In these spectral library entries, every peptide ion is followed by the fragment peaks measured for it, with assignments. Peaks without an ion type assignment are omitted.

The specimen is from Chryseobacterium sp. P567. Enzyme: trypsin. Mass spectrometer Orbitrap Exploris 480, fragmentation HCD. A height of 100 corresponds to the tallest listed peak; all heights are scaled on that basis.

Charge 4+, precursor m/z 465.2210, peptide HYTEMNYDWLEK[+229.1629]
peak 110.071 / 34 imm H, peak 136.076 / 43 imm Y, peak 159.092 / 100 imm W
peak 230.170 / 21 intact tag, peak 244.157 / 9 y2-H2O++, peak 246.090 / 3 int(MN)
peak 250.118 / 10 int(NY-CO), peak 251.103 / 4 int(YD-CO), peak 273.135 / 20 a2
peak 274.118 / 6 int(DW-CO), peak 278.113 / 10 int(NY), peak 279.098 / 7 int(YD)
peak 301.129 / 42 b2, peak 302.113 / 5 int(DW), peak 376.276 / 85 y1
peak 384.167 / 6 b3-H2O, peak 393.141 / 6 int(NYD), peak 394.236 / 3 y4-NH3++
peak 402.177 / 10 b3, peak 487.307 / 23 y2-H2O, peak 503.224 / 4 a4
peak 505.318 / 93 y2, peak 513.210 / 9 b4-H2O, peak 531.220 / 31 b4
peak 618.402 / 22 y3, peak 662.260 / 9 b5, peak 759.280 / 3 b6-NH3
peak 776.302 / 9 b6, peak 804.484 / 8 y4, peak 919.509 / 5 y5
peak 1037.366 / 4 b8-NH3, peak 1054.393 / 13 b8
Reliability: 0.99

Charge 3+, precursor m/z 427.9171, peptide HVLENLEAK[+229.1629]
peak 110.071 / 42 imm H, peak 209.140 / 29 a2, peak 215.140 / 3 int(LE-CO)
peak 224.160 / 3 y2++, peak 230.170 / 24 intact tag, peak 237.135 / 43 b2
peak 240.134 / 2 b4++, peak 243.134 / 3 int(LE), peak 332.208 / 19 b3-H2O
peak 350.219 / 20 b3, peak 357.177 / 3 int(LEN), peak 376.276 / 70 y1
peak 447.313 / 100 y2, peak 451.266 / 2 a4, peak 479.262 / 23 b4
peak 558.345 / 20 y3-H2O, peak 565.309 / 6 a5, peak 575.294 / 2 b5-H2O
peak 576.283 / 2 b5-NH3, peak 576.356 / 35 y3, peak 593.304 / 40 b5
peak 678.395 / 5 a6, peak 689.365 / 2 b6-NH3, peak 706.388 / 10 b6
Reliability: 0.99

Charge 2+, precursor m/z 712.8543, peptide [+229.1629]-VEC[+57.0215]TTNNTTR
peak 112.087 / 13 imm R-NH3, peak 158.093 / 19 y1-NH3, peak 175.119 / 64 y1
peak 230.170 / 100 intact tag, peak 259.140 / 21 y2-NH3, peak 276.166 / 14 y2
peak 301.243 / 46 a1, peak 329.238 / 49 b1, peak 377.214 / 9 y3
peak 458.281 / 47 b2, peak 474.229 / 8 y4-NH3, peak 588.273 / 15 y5-NH3
peak 605.301 / 9 y5, peak 618.311 / 38 b3, peak 703.852 / 33 precursor-H2O++
peak 704.341 / 33 precursor-NH3++, peak 706.349 / 9 y6, peak 719.355 / 30 b4
peak 802.395 / 11 b5-H2O, peak 807.391 / 15 y7, peak 820.407 / 25 b5
peak 934.448 / 22 b6, peak 967.423 / 36 y8, peak 1048.494 / 33 b7
peak 1078.460 / 8 y9-H2O, peak 1096.467 / 83 y9, peak 1149.537 / 19 b8
Reliability: 0.99

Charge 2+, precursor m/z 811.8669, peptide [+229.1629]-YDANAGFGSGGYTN
peak 120.081 / 54 imm F, peak 133.061 / 37 y1, peak 136.075 / 80 imm Y
peak 145.061 / 5 int(GS), peak 177.102 / 4 int(GF-CO), peak 193.097 / 9 int(GY-CO)
peak 205.097 / 3 int(GF), peak 216.098 / 10 y2-H2O, peak 217.082 / 20 y2-NH3
peak 221.092 / 4 int(GY), peak 230.170 / 16 intact tag, peak 234.108 / 53 y2
peak 237.123 / 7 int(YT-CO), peak 259.104 / 7 int(GSGG), peak 265.118 / 15 int(YT)
peak 278.113 / 4 int(GGY), peak 322.139 / 8 int(GYT), peak 365.238 / 5 a1
peak 379.161 / 18 y3-H2O, peak 393.233 / 9 b1, peak 436.182 / 5 y4-H2O
peak 493.204 / 5 y5-H2O, peak 508.260 / 33 b2, peak 579.297 / 16 b3
peak 665.346 / 7 a4, peak 693.340 / 51 b4, peak 736.381 / 15 a5
peak 764.376 / 43 b5, peak 804.368 / 7 b6-NH3, peak 821.397 / 100 b6
peak 940.471 / 26 a7, peak 968.466 / 37 b7, peak 1025.487 / 25 b8
peak 1084.523 / 9 a9, peak 1094.508 / 3 b9-H2O, peak 1112.518 / 14 b9
peak 1151.526 / 4 b10-H2O, peak 1169.540 / 14 b10, peak 1198.570 / 5 a11
peak 1208.546 / 3 b11-H2O, peak 1209.536 / 6 b11-NH3, peak 1226.563 / 38 b11
peak 1361.630 / 11 a12, peak 1389.623 / 3 b12
Reliability: 0.99